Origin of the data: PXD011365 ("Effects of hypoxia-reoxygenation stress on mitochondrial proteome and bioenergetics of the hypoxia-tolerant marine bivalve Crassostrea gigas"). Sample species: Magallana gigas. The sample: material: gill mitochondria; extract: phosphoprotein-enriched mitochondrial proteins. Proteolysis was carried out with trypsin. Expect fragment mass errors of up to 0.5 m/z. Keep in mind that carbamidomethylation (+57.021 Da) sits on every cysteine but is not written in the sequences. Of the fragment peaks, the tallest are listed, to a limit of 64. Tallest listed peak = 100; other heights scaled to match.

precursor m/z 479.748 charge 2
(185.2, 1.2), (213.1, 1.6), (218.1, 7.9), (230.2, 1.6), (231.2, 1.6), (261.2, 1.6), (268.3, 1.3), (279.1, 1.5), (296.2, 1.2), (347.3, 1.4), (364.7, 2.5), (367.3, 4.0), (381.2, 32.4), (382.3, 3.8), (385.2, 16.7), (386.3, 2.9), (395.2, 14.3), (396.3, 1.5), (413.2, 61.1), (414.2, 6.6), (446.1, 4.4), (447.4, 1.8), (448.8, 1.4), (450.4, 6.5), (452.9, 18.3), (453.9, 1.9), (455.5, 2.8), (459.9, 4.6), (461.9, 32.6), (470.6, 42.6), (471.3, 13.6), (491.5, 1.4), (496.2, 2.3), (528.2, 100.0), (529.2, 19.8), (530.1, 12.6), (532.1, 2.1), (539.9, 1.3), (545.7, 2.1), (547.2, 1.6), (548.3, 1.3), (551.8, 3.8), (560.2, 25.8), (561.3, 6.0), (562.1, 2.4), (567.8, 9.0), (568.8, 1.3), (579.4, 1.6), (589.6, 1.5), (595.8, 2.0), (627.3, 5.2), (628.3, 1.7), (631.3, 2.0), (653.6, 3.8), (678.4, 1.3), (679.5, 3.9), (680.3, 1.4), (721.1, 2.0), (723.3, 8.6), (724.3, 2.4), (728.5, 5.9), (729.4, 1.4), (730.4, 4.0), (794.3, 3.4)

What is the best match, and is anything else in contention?
ETTVFYAK
Confidence: almost certain
Also possible: none close

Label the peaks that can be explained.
[(528.2, "y4+"), (413.2, "b4-H2O+"), (470.6, "prec-H2O++"), (381.2, "y3+"), (560.2, "b5-H2O+"), (529.2, "y4+ iso1"), (723.3, "b6-H2O+"), (218.1, "y2+"), (414.2, "b4-H2O+ iso1"), (561.3, "b5-H2O+ iso1"), (728.5, "y6+"), (627.3, "y5+"), (382.3, "y3+ iso1"), (794.3, "b7-H2O+"), (364.7, "y6++"), (724.3, "b6-H2O+ iso1"), (628.3, "y5+ iso1"), (729.4, "y6+ iso1")]